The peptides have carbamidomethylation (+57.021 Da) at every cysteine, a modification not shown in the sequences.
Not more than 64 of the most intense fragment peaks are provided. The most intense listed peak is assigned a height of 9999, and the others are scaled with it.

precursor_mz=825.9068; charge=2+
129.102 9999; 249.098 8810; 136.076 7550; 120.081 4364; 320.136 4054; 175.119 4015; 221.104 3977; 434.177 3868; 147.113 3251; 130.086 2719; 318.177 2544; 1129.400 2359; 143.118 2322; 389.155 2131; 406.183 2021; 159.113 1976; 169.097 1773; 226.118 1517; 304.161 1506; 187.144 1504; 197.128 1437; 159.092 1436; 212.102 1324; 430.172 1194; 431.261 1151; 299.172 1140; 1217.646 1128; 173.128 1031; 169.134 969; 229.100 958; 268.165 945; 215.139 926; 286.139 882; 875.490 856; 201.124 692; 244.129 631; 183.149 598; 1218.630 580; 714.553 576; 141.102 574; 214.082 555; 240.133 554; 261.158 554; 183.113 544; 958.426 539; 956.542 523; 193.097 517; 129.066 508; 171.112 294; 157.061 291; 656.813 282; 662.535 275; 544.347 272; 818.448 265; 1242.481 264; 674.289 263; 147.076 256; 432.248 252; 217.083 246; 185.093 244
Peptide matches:
1) [-17.0265]-QHANPNMSIMLIGNK, 0.99
Modifications: cyclisation to pyroglutamate on the N-terminus | Formula: C70H115N21O21S2 | Monoisotopic mass: 1649.8018 Da | Mass error: -1.7 ppm | Backbone bonds with an ion: 9 of 14 | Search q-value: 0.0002 | Protein: Ras-related protein RABB1b (RABB1B, Q38922) | Protein positions: 106-120 | Observed mass: 1649.799 Da | Residues whose order the peaks leave open: Q1-H2, P5-M7, S8-M10
Matched peaks:
129.102 9999 y1-H2O; 249.098 8810 b2; 136.076 7550 ?; 120.081 4364 ?; 320.136 4054 b3; 175.119 4015 ?; 221.104 3977 a2; 434.177 3868 b4; 147.113 3251 y1; 130.086 2719 y1-NH3; 318.177 2544 y3; 1129.400 2359 ?; 143.118 2322 ?; 389.155 2131 ?; 406.183 2021 a4; 159.113 1976 ?; 169.097 1773 ?; 226.118 1517 ?; 304.161 1506 ?; 187.144 1504 ?; 197.128 1437 ?; 159.092 1436 ?; 212.102 1324 ?; 430.172 1194 internal PNMS; 431.261 1151 y4; 299.172 1140 ?; 1217.646 1128 y11; 173.128 1031 ?; 169.134 969 ?; 229.100 958 ?; 268.165 945 ?; 215.139 926 ?; 286.139 882 ?; 875.490 856 y8; 201.124 692 ?; 244.129 631 y2-NH3; 183.149 598 ?; 1218.630 580 ?; 714.553 576 ?; 141.102 574 ?; 214.082 555 ?; 240.133 554 ?; 261.158 554 y2; 183.113 544 ?; 958.426 539 b9-H2O; 956.542 523 ?; 193.097 517 ?; 129.066 508 ?; 171.112 294 ?; 157.061 291 ?; 656.813 282 ?; 662.535 275 ?; 544.347 272 y5; 818.448 265 ?; 1242.481 264 ?; 674.289 263 ?; 147.076 256 ?; 432.248 252 ?; 217.083 246 ?; 185.093 244 ?

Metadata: The sample is from Arabidopsis thaliana. Sample conditions: strain: Col-0; material: roots; treatment: naphthyl acetic acid; dose: 5 µM; time: 3 days after treatment (17 days growth); medium: 0.3x Murashige and Skoog, 1% sucrose, liquid; extract: anti-GFP co-immunoprecipitation of crosslinked microsomes. Proteins were proteolysed with trypsin. Tandem mass spectra were obtained on Q Exactive.